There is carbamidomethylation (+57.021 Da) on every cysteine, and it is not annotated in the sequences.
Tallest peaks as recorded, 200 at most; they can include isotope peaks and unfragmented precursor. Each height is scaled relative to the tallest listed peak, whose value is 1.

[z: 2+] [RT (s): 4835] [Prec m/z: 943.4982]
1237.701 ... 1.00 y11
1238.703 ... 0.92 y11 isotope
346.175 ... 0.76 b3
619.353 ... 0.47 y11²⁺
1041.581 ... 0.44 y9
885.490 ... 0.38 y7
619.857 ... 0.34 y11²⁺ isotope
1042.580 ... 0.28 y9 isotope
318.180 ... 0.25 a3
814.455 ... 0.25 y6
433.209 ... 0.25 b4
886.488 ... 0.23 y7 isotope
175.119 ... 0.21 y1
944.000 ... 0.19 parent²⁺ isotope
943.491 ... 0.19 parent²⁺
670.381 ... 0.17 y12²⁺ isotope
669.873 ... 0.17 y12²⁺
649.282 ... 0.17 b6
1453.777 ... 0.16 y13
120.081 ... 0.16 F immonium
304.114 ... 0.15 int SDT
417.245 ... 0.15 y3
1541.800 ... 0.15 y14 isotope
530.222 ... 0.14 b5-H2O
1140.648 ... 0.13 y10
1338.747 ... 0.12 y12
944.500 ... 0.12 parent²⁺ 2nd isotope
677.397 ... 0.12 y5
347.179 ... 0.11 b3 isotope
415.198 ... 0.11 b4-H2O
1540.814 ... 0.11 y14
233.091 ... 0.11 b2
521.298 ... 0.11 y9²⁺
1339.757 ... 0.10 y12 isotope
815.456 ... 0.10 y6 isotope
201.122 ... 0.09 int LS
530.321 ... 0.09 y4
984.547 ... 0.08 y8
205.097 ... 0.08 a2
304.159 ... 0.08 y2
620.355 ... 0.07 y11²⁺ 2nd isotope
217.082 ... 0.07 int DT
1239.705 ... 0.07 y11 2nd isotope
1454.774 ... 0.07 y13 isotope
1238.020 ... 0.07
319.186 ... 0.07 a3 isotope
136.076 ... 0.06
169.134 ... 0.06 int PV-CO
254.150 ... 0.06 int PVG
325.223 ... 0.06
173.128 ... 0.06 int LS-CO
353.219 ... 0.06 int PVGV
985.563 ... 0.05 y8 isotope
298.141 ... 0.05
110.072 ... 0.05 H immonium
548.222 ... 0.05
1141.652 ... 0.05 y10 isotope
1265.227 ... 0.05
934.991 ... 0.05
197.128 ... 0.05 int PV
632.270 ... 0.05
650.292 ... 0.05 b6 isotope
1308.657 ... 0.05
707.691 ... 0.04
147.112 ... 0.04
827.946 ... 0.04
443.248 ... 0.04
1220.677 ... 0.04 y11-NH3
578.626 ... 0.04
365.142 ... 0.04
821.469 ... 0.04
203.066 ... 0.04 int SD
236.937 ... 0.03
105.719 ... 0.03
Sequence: (fo)-GFLSDTPVGVAHFILER
Reliability: 85%
PTMs: formylation on the N-terminus
Mass error: +4.5 ppm
Matched intensity: 92%
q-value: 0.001
Observed mass: 1884.982 Da

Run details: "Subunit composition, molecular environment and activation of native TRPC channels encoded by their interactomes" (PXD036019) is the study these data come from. The study covers Mus musculus and Rattus norvegicus. The sample: material: brain plasma membrane-enriched fraction; genotype: TRPC1 knockout; treatment: affinity purification with anti-TRPC1 antibodies (1A+1B); extract: solubilised in ComplexioLyte CL-91. The sample was digested using trypsin.